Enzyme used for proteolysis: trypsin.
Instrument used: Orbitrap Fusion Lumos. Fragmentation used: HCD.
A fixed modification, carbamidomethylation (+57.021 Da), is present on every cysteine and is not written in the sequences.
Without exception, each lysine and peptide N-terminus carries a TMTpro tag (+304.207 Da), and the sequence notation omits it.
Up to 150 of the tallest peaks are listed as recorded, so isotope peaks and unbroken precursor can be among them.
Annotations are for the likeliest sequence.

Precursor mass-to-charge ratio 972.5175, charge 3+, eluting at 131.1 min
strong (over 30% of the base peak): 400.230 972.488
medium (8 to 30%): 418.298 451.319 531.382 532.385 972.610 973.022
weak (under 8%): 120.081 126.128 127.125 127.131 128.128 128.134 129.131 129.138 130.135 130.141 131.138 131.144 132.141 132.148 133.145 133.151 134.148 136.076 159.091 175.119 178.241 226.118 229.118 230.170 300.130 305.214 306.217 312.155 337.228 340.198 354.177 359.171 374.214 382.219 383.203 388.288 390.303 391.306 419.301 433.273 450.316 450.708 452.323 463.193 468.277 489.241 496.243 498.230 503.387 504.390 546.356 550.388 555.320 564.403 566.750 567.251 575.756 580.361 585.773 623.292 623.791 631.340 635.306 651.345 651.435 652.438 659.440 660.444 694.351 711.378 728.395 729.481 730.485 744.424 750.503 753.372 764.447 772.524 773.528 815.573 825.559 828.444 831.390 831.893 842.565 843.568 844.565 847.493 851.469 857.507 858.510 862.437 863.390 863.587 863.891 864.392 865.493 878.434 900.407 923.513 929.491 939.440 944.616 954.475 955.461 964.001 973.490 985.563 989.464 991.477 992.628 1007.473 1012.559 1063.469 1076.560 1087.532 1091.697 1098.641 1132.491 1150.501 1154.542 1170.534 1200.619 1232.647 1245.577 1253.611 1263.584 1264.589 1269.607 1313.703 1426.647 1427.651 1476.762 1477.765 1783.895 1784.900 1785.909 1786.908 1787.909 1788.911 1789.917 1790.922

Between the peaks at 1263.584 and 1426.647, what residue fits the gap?
Gap of 163.063 observed, consistent with residue mass 163.063 for tyrosine (Y).

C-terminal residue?
Lysine [K].

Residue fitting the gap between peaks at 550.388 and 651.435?
The residue mass of threonine (T) is 101.048, which matches the gap of 101.047.

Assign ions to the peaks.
{"451.319": "y1 +K", "550.388": "y2 +V", "651.435": "y3 +T", "750.503": "y4 +V", "863.587": "y5 +L", "992.628": "y6 +E", "1091.697": "y7 +V", "546.356": "y7^2", "753.372": "b4", "900.407": "b5 +M[+15.9949]", "1063.469": "b6 +Y", "1150.501": "b7 +S", "1263.584": "b8 +L", "1426.647": "b9 +Y", "1132.491": "b7-18", "1245.577": "b8-18", "120.081": "F immonium", "136.076": "Y immonium", "305.214": "cleaved tag", "126.128": "reporter", "127.125": "reporter", "127.131": "reporter", "128.128": "reporter", "128.134": "reporter", "129.131": "reporter", "129.138": "reporter", "130.135": "reporter", "130.141": "reporter", "131.138": "reporter", "131.144": "reporter", "132.141": "reporter", "132.148": "reporter", "133.145": "reporter", "133.151": "reporter", "134.148": "reporter", "306.217": "cleaved tag 13C", "452.323": "y1 13C", "652.438": "y3 13C", "1264.589": "b8 13C", "1427.651": "b9 13C"}

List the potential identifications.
{"FADDM[+15.9949]YSLYGGNAVVELVTVK": "99%"}

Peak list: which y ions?
y1, y2, y3, y4, y5, y6 and y7.

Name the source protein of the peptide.
Renin receptor (ATP6AP2, O75787), residues 247 to 267.